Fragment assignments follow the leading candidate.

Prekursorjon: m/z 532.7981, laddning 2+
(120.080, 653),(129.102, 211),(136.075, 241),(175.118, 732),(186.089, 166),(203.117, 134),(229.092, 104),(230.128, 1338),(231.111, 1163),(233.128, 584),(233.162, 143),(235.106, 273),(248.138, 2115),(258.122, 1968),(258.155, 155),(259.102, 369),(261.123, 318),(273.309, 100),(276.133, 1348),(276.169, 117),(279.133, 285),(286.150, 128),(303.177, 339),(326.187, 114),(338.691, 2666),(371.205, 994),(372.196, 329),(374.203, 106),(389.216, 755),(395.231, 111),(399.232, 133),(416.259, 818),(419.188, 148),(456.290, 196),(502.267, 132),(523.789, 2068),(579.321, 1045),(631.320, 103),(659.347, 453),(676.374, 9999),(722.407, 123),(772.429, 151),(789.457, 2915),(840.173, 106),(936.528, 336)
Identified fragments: 175.118 is y1 +R; 303.177 is y2 +Q; 416.259 is y3 +L; 579.321 is y4 +Y; 676.374 is y5 +P; 338.691 is y5 2+; 789.457 is y6 +L; 395.231 is y6 2+; 936.528 is y7 +F; 276.133 is b2 +QF; 389.216 is b3 +L; 286.150 is y2-NH3; 399.232 is y3-NH3; 659.347 is y5-NH3; 772.429 is y6-NH3; 258.122 is b2-H2O; 371.205 is b3-H2O; 631.320 is b5-H2O; 248.138 is a2; 523.789 is precursor-H2O 2+; 233.128 is int. PY-CO; 261.123 is int. PY; 374.203 is int. LPY; 502.267 is int. PYLQ; 120.080 is immonium F; 136.075 is immonium Y
Candidate: QFLPYLQR (confident)
Elemental formula: C51H77N13O12
Theoretical neutral mass: 1063.5815 Da
Protein: Staphylococcal nuclease domain-containing protein 1 (tsn-1, Q19328)
Protein positions: 515-522
Taxon: Caenorhabditis elegans
Order taken from the database: none

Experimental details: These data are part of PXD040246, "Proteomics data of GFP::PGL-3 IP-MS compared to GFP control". The sample analysed here came from Caenorhabditis elegans. Immunoprecipitation-mass spectrometry was used to identify protein components of PGL granules in heat-stressed Caenorhabditis elegans embryos. GFP::PGL-3 was pulled down with GFP-Trap beads from extracts of embryos grown at 26 °C and compared with a GFP-only control pull-down. Proteins were cut into peptides with trypsin. Setup: Orbitrap Exploris 480, HCD.